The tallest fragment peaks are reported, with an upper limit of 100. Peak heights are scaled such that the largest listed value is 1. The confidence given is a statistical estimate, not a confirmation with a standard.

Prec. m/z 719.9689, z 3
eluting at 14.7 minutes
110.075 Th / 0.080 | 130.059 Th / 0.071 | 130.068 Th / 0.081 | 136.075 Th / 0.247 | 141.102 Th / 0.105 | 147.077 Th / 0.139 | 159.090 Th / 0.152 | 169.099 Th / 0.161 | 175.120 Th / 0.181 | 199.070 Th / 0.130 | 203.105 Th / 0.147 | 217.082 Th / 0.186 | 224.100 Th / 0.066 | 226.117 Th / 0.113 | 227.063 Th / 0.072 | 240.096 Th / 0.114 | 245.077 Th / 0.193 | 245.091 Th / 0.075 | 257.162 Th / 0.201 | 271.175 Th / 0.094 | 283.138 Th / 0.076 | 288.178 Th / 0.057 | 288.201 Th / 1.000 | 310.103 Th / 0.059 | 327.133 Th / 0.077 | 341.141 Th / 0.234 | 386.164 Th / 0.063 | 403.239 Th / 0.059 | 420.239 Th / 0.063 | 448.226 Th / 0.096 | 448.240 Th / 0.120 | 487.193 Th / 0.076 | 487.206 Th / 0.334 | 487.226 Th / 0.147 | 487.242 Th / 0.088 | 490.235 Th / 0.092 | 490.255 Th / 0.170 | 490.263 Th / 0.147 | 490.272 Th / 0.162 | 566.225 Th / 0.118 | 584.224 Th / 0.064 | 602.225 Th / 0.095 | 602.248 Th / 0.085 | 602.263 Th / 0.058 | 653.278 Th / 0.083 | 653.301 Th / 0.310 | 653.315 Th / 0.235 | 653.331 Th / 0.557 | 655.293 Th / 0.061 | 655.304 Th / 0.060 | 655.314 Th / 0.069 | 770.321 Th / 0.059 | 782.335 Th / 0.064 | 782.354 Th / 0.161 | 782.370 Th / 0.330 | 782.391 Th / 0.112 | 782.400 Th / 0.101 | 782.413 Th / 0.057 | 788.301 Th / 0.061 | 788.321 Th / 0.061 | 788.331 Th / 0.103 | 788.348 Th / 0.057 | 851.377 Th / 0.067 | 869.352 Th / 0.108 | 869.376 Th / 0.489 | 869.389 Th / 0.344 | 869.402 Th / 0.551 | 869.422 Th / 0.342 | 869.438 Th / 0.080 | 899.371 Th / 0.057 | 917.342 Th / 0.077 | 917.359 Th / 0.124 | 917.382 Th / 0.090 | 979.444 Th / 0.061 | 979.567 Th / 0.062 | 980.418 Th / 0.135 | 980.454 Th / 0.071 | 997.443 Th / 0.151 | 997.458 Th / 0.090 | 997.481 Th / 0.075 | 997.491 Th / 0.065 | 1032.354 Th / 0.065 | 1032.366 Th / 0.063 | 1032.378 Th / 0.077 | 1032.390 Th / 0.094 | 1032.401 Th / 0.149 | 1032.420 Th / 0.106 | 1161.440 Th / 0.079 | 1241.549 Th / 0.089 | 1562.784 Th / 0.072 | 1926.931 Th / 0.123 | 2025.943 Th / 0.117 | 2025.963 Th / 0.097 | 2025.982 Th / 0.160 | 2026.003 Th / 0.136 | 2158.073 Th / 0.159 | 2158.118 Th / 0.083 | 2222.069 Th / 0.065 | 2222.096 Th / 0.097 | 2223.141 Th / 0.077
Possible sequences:
1. GPSGSSEWEDEQSEYSDIR - 99%
Modifications: none
Precursor mass error: +3.6 ppm
Explained intensity: 34%
Bond coverage: 12 of 18
Identified fragments: 136.075 -> imm Y | 159.090 -> imm W | 175.120 -> y1+ | 224.100 -> b3-H2O+ | 271.175 -> y2-NH3+ | 288.201 -> y2+ | 386.164 -> b5+ | 490.235 -> y8-H2O++ | 490.263 -> y4+ | 584.224 -> b7-H2O+ | 602.248 -> b7+ | 653.331 -> y5+ | 770.321 -> b8-H2O+ | 782.370 -> y6+ | 788.321 -> b8+ | 851.377 -> y7-H2O+ | 869.402 -> y7+ | 899.371 -> b9-H2O+ | 917.359 -> b9+ | 979.444 -> y8-H2O+ | 980.418 -> y8-NH3+ | 980.454 -> y8-H2O+ isotope | 997.458 -> y8+ | 1032.390 -> b10+ | 1161.440 -> b11+ | 1241.549 -> y10+

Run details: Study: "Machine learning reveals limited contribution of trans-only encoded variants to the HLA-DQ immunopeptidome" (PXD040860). organism=Homo sapiens. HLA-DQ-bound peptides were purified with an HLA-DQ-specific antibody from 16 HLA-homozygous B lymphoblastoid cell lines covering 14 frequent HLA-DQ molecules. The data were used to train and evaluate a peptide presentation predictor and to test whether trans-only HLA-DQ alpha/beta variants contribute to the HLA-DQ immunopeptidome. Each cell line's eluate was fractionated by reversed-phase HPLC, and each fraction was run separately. Sample details: run type: fraction series; strain: IHW09004; material: HLA-homozygous B lymphoblastoid cells; medium: RPMI with 15% fetal bovine serum and sodium pyruvate; extract: HLA-DQ-bound peptides (SPVL3 antibody affinity eluate); fraction: RP-HPLC fraction 20. Which protease was used? None; the peptides were measured undigested. Data acquired on TripleTOF 5600.